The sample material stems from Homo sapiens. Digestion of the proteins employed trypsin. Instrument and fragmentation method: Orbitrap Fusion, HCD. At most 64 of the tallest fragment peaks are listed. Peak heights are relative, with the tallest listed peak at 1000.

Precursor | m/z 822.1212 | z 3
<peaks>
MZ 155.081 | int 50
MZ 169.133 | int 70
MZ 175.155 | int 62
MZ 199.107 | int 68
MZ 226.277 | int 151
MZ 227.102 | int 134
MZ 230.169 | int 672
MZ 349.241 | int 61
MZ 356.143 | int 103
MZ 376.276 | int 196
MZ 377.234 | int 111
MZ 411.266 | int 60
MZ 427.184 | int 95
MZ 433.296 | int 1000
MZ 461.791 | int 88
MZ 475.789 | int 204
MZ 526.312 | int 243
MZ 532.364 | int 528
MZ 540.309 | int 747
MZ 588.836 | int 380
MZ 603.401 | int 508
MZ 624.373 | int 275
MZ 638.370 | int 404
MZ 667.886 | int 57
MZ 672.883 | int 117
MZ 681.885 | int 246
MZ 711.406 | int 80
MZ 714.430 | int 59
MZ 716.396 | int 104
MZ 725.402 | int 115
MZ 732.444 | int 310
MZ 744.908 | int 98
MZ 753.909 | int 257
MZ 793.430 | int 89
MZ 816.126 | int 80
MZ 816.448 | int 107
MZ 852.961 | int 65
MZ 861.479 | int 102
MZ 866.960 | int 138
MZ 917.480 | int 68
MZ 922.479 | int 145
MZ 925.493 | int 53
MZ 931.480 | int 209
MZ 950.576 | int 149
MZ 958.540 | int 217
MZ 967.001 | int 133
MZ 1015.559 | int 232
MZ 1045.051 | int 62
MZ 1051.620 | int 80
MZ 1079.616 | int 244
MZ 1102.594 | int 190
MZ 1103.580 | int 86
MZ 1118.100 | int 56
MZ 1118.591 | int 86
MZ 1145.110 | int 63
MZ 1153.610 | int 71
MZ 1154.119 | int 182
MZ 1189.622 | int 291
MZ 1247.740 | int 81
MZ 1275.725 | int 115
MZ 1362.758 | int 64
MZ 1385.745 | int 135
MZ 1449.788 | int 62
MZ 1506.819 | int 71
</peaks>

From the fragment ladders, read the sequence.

Since the precursor at m/z 822.1212 has charge 3+, its neutral mass is 2463.342 Da.

y series | from C-terminus | start H2O + H+ (19.018):
y1 376.276: +357.258 = K(+229.16)
y2 433.296: +57.020 = G
y3 532.364: +99.068 = V
y4 603.401: +71.037 = A
y5 732.444: +129.043 = E
y6 861.479: +129.035 = E
y7 958.540: +97.061 = P
y8 1015.559: +57.019 = G
y9 1102.594: +87.035 = S
y10 1189.622: +87.028 = S
y12 1385.745: +196.123 = a gap that could be P + V
From the final y ion to the whole peptide (MH+): 1078.60 = a gap, not read here

b ions, from the N-terminus, starting at a proton (1.007):
b1 377.234: +376.227 = F with the terminal +229.16
b(n) 950.576: +573.342 = a gap, not read here
b(n) 1079.616: +129.040 = E
b(n) 1275.725: +196.109 = a gap that could be P + V
b(n) 1362.758: +87.033 = S
b(n) 1449.788: +87.030 = S
b(n) 1506.819: +57.031 = G

Combined: [TMT6plex]-F[573.342 Da]E[196.109 Da]SSGPEEAVGK[TMT6plex]. These steps give only the mass of each gap.

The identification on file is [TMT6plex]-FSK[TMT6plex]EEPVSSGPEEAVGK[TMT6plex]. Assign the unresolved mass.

Gap 573.342 -> SK[TMT6plex]E (573.333)
Gap 196.109 -> PV (196.121)
Total: 2463.347 Da calculated, 2463.342 Da from the precursor.

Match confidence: 99%
Labelled peaks: 376.276 is y1 | 433.296 is y2 | 532.364 is y3 | 603.401 is y4 | 732.444 is y5 | 861.479 is y6 | 958.540 is y7 | 1015.559 is y8 | 1102.594 is y9 | 1189.622 is y10 | 1385.745 is y12 | 377.234 is b1 | 411.266 is b3++ | 950.576 is b4 | 475.789 is b4++ | 1079.616 is b5 | 540.309 is b5++ | 588.836 is b6++ | 1275.725 is b7 | 638.370 is b7++ | 1362.758 is b8 | 681.885 is b8++ | 1449.788 is b9 | 725.402 is b9++ | 1506.819 is b10 | 753.909 is b10++ | 866.960 is b12++ | 931.480 is b13++ | 967.001 is b14++ | 1045.051 is b16++ | 714.430 is y5-H2O | 672.883 is b8-H2O++ | 716.396 is b9-H2O++ | 744.908 is b10-H2O++ | 793.430 is b11-H2O++ | 922.479 is b13-H2O++ | 349.241 is a1 | 1051.620 is a5 | 1247.740 is a7 | 816.448 is precursor-NH3+++ | 155.081 is internal-GP | 199.107 is internal-EP-CO | 227.102 is internal-EP | 356.143 is internal-EEP | 427.184 is internal-PEEA | 230.169 is cleaved tag